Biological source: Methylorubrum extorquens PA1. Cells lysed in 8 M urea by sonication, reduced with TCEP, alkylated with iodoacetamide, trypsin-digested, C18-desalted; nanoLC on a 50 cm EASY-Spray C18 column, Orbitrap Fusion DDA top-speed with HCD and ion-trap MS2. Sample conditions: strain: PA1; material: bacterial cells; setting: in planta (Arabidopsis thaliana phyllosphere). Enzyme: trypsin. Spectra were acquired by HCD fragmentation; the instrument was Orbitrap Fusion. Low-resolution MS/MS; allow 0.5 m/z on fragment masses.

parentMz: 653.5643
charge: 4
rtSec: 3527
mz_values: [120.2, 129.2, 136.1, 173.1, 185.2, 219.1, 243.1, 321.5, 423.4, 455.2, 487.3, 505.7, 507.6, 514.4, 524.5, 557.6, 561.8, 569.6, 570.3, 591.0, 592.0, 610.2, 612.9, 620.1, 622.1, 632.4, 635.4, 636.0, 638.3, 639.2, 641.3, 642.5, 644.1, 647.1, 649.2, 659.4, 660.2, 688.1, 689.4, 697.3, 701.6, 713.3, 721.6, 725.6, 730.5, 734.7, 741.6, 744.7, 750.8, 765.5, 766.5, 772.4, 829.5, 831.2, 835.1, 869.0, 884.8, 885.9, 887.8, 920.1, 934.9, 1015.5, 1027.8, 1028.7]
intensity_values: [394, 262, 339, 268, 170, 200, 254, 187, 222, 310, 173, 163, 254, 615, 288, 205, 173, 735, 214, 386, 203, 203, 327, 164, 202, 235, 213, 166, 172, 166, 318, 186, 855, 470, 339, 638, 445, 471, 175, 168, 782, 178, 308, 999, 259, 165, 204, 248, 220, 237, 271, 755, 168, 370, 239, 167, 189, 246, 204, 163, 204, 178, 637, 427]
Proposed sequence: (carb)-GTREGDLADGFYMQPTVFKGHNK
Estimated probability: 70%
Runners-up: another sequence or form, 30%
Peak identities: 120.2 Imm-F, 129.2 y(1)-H2O+, 136.1 Imm-Y, 455.2 y(4)+, 487.3 b(4)+, 514.4 y(9)++, 641.3 b(6)-H2O+, 644.1 y(11)++, 649.2 parent-H2O++++, 659.4 b(6)+, 725.6 y(12)++, 730.5 y(6)+, 772.4 b(7)+, 829.5 y(7)+, 1015.5 b(10)+, 1027.8 y(9)+, 1028.7 y(9)+ iso1